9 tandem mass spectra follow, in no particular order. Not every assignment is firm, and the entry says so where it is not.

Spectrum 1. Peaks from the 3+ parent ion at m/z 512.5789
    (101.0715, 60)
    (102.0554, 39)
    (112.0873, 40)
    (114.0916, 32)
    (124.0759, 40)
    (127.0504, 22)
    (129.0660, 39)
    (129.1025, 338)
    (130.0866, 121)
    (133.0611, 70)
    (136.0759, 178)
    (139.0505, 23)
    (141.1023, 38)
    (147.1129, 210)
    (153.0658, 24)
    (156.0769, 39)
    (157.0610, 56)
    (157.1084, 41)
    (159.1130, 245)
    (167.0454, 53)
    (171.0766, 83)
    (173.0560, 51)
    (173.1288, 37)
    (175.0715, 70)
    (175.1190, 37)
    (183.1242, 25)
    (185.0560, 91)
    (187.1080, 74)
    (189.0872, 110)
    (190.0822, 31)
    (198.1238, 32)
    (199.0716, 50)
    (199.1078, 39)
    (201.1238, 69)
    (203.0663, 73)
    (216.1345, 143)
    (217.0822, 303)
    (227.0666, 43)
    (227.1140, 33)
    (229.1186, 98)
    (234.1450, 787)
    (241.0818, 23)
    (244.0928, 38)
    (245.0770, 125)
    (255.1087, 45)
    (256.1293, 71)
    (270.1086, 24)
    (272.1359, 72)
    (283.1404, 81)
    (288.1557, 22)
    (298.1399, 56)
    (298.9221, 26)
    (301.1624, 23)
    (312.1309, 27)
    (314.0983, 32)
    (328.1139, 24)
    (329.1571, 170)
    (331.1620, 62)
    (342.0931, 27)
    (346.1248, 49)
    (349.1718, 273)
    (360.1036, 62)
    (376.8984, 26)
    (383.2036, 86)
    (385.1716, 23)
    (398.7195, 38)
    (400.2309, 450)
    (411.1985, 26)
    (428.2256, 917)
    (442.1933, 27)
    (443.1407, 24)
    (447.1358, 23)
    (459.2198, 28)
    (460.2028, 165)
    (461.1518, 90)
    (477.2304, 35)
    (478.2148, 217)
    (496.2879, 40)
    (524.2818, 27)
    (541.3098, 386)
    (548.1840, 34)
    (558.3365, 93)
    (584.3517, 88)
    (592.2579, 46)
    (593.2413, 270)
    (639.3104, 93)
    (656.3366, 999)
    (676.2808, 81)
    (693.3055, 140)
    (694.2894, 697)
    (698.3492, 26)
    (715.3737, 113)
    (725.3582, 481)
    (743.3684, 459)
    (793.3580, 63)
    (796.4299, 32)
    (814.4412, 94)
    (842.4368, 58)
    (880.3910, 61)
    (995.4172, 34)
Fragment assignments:
112.0873 → immonium R-NH3
129.1025 → y1-H2O
130.0866 → y1-NH3
147.1129 → y1
156.0769 → b3-H2O^2
159.1130 → int. SV-CO
173.0560 → int. DG
173.1288 → int. VT-CO
175.0715 → int. DS-CO
185.0560 → int. DS-H2O
187.1080 → int. SV
189.0872 → int. TD-CO
199.0716 → int. TD-H2O
201.1238 → int. VT
203.0663 → int. DS
216.1345 → y2-H2O
217.0822 → int. TD
229.1186 → int. LD
234.1450 → y2
245.0770 → int. DQ[Deamidated]
255.1087 → b2-NH3
272.1359 → b2
288.1557 → int. SVT
301.1624 → a3
312.1309 → b3-NH3
328.1139 → int. TDQ[Deamidated]-H2O
329.1571 → b3
331.1620 → y3-H2O
346.1248 → int. TDQ[Deamidated]
349.1718 → y3
360.1036 → int. DQ[Deamidated]D
400.2309 → a4
411.1985 → b4-NH3
428.2256 → b4
447.1358 → int. DQ[Deamidated]DS
460.2028 → y4-H2O
461.1518 → int. TDQ[Deamidated]D
478.2148 → y4
524.2818 → b5-NH3
541.3098 → b5
593.2413 → y5
639.3104 → b6-NH3
656.3366 → b6
676.2808 → y6-H2O
694.2894 → y6
715.3737 → a7
725.3582 → b7-H2O
743.3684 → b7
793.3580 → y7
814.4412 → a8
842.4368 → b8
880.3910 → y8
995.4172 → y9
ID: RDGVLDSVTDQ[Deamidated]DSK, fairly high
Calculated mass: 1534.7111 Da; Mass error: +2.5 ppm; Intensity explained: 82%; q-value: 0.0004

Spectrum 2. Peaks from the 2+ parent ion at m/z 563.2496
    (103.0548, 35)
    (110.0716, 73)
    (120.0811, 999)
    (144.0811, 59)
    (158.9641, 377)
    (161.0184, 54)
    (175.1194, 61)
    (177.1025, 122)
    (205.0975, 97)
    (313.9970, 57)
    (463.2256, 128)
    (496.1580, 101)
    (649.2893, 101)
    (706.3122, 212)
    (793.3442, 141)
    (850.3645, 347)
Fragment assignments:
120.0811 → immonium F
175.1194 → y1
177.1025 → int. GF-CO
205.0975 → int. GF
463.2256 → y5
649.2893 → y7
706.3122 → y8
793.3442 → y9
850.3645 → y10
ID: AGFGSGGQ[Deamidated]SSGGR, fairly high
Calculated mass: 1124.4847 Da; Mass error: -0.0 ppm; Intensity explained: 75%; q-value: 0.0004

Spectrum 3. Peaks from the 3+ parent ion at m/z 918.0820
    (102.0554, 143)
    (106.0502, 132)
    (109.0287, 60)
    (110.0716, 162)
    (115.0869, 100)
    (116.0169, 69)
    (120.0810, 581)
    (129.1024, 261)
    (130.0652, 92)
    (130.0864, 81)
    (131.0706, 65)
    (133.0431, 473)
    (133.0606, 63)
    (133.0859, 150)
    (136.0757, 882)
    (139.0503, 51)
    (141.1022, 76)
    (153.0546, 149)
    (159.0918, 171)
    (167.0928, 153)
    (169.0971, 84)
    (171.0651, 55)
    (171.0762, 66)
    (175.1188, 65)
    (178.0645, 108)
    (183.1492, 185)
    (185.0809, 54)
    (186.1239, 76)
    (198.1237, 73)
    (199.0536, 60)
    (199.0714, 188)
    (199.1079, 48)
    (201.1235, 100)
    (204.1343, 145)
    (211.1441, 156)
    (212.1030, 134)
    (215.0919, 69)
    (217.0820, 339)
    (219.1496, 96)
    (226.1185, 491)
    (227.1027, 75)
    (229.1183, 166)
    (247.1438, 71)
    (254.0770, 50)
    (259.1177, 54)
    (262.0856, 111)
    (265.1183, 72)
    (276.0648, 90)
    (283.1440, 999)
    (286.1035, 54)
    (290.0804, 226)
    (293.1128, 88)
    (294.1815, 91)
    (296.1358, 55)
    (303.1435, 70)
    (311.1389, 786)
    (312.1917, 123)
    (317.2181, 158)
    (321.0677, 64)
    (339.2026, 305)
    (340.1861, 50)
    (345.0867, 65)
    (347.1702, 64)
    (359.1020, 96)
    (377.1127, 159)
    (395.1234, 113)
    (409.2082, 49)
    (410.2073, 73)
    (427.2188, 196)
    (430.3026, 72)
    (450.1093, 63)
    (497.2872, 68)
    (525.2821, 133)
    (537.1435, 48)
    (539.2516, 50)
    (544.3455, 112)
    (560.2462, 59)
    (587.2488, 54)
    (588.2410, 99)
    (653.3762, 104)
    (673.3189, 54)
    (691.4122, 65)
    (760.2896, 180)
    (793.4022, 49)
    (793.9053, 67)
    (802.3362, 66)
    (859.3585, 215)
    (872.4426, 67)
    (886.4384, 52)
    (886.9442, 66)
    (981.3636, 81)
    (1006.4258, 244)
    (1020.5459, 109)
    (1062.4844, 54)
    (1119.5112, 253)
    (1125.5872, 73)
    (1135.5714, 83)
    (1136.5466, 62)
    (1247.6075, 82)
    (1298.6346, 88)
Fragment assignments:
102.0554 → immonium E
106.0502 → y1
110.0716 → immonium H
120.0810 → immonium F
133.0431 → immonium C(cam)
136.0757 → immonium Y
159.0918 → immonium W
217.0820 → y2-H2O
265.1183 → a2
293.1128 → b2
294.1815 → int. PLT-H2O
312.1917 → int. PLT
339.2026 → int. PQL
377.1127 → y3-H2O
395.1234 → y3
427.2188 → int. PLTD
450.1093 → int. C[Carbamidomethyl]C[Carbamidomethyl]E
525.2821 → int. PQLW
537.1435 → y4-H2O
560.2462 → a4
587.2488 → int. PLTDC[Carbamidomethyl]
588.2410 → b4
760.2896 → b6
793.4022 → b13^2
793.9053 → b13^2 13C
859.3585 → b7
886.4384 → b14^2
886.9442 → b14^2 13C
981.3636 → y8
1006.4258 → b8
1119.5112 → b9
1247.6075 → b10
ID: YETH[Carbamidomethyl]GDVFIKPQLWPLTDC[Carbamidomethyl]C[Carbamidomethyl]ES, low / [Carbamidomethyl]-YETHGDVFIKPQLWPLTDC[Carbamidomethyl]C[Carbamidomethyl]ES, very low / YETHGD[Carbamidomethyl]VFIKPQLWPLTDC[Carbamidomethyl]C[Carbamidomethyl]ES, very low
The site of the modification is ambiguous.

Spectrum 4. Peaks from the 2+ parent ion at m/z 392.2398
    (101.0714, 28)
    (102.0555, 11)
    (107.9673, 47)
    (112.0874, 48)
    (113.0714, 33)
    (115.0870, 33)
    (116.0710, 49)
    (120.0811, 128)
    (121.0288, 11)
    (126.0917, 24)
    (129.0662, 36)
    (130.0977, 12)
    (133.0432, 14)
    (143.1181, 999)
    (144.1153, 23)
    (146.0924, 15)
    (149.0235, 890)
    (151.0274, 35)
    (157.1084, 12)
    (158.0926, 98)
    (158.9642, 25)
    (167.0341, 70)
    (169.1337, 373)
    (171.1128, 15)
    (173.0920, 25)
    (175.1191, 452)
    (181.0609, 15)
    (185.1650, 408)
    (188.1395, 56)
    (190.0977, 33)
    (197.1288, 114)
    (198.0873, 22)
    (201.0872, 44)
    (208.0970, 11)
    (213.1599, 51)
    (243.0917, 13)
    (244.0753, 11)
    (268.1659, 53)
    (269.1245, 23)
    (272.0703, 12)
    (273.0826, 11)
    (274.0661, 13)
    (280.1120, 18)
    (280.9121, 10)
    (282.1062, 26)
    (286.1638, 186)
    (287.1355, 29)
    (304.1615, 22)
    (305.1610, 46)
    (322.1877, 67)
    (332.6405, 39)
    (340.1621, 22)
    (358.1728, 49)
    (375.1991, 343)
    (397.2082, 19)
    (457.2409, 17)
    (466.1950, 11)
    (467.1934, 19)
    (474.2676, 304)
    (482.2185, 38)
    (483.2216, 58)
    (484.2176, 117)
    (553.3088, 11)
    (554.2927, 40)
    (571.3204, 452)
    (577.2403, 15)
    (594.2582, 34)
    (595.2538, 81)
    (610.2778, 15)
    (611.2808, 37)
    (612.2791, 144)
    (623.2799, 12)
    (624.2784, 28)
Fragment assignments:
112.0874 → immonium R-NH3
157.1084 → y1-H2O
158.0926 → y1-NH3
175.1191 → y1
185.1650 → a2
213.1599 → b2
268.1659 → int. PVA
286.1638 → y5^2
287.1355 → y2-NH3
304.1615 → y2
358.1728 → y3-NH3
375.1991 → y3
397.2082 → int. PVAQ[Deamidated]
457.2409 → y4-NH3
474.2676 → y4
554.2927 → y5-NH3
571.3204 → y5
ID: VIPVAQ[Deamidated]R, high
Calculated mass: 782.4650 Da; Mass error: +0.0 ppm; Intensity explained: 39%; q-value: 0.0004

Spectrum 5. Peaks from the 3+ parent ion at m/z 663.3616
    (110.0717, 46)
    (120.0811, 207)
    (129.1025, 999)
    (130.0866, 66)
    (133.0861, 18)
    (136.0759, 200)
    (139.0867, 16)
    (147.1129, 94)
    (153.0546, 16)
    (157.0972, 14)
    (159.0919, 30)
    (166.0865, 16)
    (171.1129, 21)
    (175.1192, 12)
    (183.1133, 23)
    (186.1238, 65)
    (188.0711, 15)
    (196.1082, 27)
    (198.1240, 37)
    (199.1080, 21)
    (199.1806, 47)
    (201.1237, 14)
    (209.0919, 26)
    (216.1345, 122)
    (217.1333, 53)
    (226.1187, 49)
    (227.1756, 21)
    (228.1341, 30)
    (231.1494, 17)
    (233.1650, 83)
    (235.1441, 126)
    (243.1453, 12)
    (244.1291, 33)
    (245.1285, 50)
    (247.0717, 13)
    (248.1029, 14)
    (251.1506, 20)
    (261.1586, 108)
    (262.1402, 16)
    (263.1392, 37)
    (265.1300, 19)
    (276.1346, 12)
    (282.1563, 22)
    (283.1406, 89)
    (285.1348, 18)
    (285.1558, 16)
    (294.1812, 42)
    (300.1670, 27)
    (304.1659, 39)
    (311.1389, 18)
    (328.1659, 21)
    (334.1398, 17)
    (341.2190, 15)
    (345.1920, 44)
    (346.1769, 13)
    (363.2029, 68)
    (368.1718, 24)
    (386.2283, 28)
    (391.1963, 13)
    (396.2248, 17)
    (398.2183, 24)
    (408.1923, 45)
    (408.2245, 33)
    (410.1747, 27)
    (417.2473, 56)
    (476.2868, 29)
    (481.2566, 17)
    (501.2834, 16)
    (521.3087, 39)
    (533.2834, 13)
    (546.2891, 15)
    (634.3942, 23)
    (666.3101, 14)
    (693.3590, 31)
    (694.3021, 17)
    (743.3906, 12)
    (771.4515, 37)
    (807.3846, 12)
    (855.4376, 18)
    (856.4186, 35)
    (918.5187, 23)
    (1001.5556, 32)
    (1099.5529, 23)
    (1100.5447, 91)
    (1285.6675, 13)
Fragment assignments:
120.0811 → immonium F
129.1025 → y1-H2O
130.0866 → y1-NH3
136.0759 → immonium Y
147.1129 → y1
198.1240 → b2-H2O
199.1080 → b2-NH3
216.1345 → b2
243.1453 → y2-H2O
244.1291 → y2-NH3
261.1586 → y2
285.1558 → int. ING
300.1670 → int. NGK
334.1398 → int. FQ[Deamidated]G
341.2190 → int. LIN
345.1920 → b3-H2O
346.1769 → b3-NH3
363.2029 → b3
408.1923 → int. PFY
417.2473 → y4
476.2868 → b4
546.2891 → y5
693.3590 → y6
856.4186 → y7
1100.5447 → y9
1285.6675 → y11
ID: SKFLINGKPFYFQ[Deamidated]GVNK, high
Calculated mass: 1987.0567 Da; Mass error: +3.1 ppm; Intensity explained: 59%; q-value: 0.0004

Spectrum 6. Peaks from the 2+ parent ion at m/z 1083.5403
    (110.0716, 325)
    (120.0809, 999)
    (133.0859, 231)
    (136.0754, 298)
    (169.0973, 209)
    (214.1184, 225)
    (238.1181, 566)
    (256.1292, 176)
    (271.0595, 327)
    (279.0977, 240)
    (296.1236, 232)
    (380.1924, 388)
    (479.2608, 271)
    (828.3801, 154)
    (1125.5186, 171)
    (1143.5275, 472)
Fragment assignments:
110.0716 → immonium H
120.0809 → immonium F
136.0754 → immonium Y
169.0973 → int. PA
214.1184 → int. VN
238.1181 → int. SPA-H2O
256.1292 → int. SPA
279.0977 → y2-NH3
296.1236 → y2
380.1924 → b3
479.2608 → b4
828.3801 → b7
1125.5186 → b10-H2O
1143.5275 → b10
ID: IEHVFSDLDSPASFILVNY, fairly high
Calculated mass: 2165.0681 Da; Mass error: -0.9 ppm; Intensity explained: 89%; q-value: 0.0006

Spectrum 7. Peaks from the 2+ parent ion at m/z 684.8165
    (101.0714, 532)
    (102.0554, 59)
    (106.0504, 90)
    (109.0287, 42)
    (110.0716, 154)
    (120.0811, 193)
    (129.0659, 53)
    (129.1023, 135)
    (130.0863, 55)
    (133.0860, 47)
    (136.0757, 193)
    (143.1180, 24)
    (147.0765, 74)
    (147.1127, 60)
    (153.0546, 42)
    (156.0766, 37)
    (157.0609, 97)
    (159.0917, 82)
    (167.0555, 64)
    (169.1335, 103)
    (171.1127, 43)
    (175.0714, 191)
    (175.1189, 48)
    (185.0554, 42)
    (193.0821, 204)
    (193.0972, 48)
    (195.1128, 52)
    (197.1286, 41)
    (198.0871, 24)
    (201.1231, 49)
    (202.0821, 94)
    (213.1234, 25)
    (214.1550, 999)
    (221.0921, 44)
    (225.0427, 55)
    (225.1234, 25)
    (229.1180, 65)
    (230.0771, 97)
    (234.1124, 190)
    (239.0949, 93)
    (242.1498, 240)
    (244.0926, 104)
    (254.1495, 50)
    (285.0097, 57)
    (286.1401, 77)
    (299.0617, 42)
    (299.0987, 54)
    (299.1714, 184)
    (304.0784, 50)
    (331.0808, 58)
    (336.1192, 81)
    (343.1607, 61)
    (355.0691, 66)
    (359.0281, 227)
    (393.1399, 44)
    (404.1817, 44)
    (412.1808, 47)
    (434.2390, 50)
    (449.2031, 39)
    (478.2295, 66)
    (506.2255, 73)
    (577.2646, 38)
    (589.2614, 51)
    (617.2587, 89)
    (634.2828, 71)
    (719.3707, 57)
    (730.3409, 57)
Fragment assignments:
101.0714 → a1
106.0504 → y1
129.0659 → b1
136.0757 → immonium Y
143.1180 → int. LG-CO
171.1127 → int. LG
175.0714 → y2-H2O
193.0821 → y2
193.0972 → int. GY-CO
201.1231 → int. LD-CO
202.0821 → int. NS
214.1550 → a2
221.0921 → int. GY
229.1180 → int. LD
230.0771 → int. DN
242.1498 → b2
286.1401 → int. DGL
299.1714 → b3
336.1192 → int. GYD
343.1607 → int. LDN
393.1399 → int. GYDG
449.2031 → int. LGYD
577.2646 → b5
634.2828 → b6
ID: [Carbamidomethyl]-ALGYDGLLDNSSS, fairly high
Calculated mass: 1367.6205 Da; Mass error: -1.5 ppm; Intensity explained: 54%; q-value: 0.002

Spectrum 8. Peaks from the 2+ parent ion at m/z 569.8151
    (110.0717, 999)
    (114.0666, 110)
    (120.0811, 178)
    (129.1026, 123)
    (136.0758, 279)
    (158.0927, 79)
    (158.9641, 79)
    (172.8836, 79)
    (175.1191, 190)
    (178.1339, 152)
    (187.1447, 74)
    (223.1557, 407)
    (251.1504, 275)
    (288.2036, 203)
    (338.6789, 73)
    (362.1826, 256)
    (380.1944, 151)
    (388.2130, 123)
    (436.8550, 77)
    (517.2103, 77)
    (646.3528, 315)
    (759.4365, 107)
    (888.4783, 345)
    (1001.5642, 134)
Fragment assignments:
110.0717 → immonium H
158.0927 → y1-NH3
175.1191 → y1
223.1557 → a2
251.1504 → b2
362.1826 → b3-H2O
380.1944 → b3
646.3528 → y6
759.4365 → y7
888.4783 → y8
1001.5642 → y9
ID: HLEIPSTVSR, high
Calculated mass: 1137.6142 Da; Mass error: +1.3 ppm; Intensity explained: 67%; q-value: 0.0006

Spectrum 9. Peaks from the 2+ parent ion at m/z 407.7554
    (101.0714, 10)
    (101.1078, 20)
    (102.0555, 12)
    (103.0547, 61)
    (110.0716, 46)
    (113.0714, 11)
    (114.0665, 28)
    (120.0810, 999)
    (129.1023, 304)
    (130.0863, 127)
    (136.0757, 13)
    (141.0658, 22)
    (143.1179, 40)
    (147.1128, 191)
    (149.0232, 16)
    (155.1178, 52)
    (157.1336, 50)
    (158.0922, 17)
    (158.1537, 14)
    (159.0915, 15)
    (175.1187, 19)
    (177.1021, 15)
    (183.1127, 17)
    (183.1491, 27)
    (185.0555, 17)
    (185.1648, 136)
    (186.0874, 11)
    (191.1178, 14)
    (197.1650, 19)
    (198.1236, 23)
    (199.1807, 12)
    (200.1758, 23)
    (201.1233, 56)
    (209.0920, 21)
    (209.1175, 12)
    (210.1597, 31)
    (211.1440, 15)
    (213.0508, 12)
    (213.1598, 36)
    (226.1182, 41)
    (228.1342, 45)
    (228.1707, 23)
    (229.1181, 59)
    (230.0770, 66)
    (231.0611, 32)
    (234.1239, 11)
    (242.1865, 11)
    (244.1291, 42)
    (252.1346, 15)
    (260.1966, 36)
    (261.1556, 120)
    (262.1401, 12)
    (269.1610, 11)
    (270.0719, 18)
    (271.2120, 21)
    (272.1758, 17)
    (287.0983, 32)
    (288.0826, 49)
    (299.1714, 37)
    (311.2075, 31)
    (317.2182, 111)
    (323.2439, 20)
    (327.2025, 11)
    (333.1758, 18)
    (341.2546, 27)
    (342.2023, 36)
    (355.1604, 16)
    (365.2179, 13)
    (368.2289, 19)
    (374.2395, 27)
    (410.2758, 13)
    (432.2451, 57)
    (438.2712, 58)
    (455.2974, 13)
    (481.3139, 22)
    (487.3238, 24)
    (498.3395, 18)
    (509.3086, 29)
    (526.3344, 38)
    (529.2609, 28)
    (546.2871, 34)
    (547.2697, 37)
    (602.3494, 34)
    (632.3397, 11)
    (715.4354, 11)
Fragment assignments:
101.1078 → immonium K
129.1023 → y1-H2O
130.0863 → y1-NH3
147.1128 → y1
185.1648 → a2
213.1598 → b2
244.1291 → y2-NH3
261.1556 → y2
374.2395 → y3
487.3238 → y4
602.3494 → y5
715.4354 → y6
ID: VLDLINK, high
Calculated mass: 813.4960 Da; Mass error: +0.3 ppm; Intensity explained: 27%; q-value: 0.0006

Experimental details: The biological material was derived from Rattus norvegicus. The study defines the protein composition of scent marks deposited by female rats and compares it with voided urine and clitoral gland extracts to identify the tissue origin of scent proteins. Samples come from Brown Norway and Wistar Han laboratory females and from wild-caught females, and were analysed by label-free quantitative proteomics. Protease: trypsin.